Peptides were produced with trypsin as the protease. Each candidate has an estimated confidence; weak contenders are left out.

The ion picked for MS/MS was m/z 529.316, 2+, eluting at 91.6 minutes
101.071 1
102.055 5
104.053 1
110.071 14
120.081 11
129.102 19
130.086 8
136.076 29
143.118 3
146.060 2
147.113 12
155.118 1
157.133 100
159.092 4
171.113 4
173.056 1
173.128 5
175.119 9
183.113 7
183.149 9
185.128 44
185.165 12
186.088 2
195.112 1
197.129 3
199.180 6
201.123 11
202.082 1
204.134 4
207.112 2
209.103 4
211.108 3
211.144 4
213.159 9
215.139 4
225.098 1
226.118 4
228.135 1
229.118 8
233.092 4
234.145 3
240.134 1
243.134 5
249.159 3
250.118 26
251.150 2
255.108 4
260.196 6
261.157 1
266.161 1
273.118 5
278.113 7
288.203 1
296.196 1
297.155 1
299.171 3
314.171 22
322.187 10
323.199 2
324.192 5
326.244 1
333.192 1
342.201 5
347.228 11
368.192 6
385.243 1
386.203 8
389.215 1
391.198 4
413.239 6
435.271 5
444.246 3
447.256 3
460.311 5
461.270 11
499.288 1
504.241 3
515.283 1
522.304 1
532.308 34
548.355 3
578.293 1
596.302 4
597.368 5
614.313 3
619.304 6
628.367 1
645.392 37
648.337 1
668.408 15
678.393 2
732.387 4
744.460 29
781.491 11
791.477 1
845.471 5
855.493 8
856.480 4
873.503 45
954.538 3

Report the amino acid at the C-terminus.
Lysine, symbol K.

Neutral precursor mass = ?
1056.617 Da [(m/z − 1.00728) × 2].

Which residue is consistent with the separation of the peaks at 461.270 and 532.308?
The two peaks differ by 71.038; this matches alanine (A), residue mass 71.037.

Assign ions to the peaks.
147.113 y1 | 260.196 y2 | 347.228 y3 | 461.270 y4 | 532.308 y5 | 645.392 y6 | 323.199 y6²⁺ | 744.460 y7 | 873.503 y8 | 185.128 b2 | 314.171 b3 | 413.239 b4 | 129.102 y1-H2O | 130.086 y1-NH3 | 444.246 y4-NH3 | 515.283 y5-NH3 | 628.367 y6-NH3 | 855.493 y8-H2O | 856.480 y8-NH3 | 157.133 a2 | 385.243 a4 | 173.128 internal SI-CO | 183.113 internal SI-H2O | 185.165 internal VI-CO | 186.088 internal AN | 201.123 internal SI | 202.082 internal NS | 211.108 internal EV-H2O | 213.159 internal VI | 215.139 internal IE-CO | 229.118 internal EV | 243.134 internal IE | 255.108 internal ANS-H2O | 273.118 internal ANS | 299.171 internal IAN | 324.192 internal IEV-H2O | 342.201 internal IEV | 386.203 internal IANS | 102.055 Imm-E

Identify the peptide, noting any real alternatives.
- AIEVIANSIK	0.99

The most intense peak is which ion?
That peak, m/z 157.133, is a2: the first 2 residues (AI), charge 1+, minus CO.

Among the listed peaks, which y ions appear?
y1, y2, y3, y4, y5, y6, y7 and y8.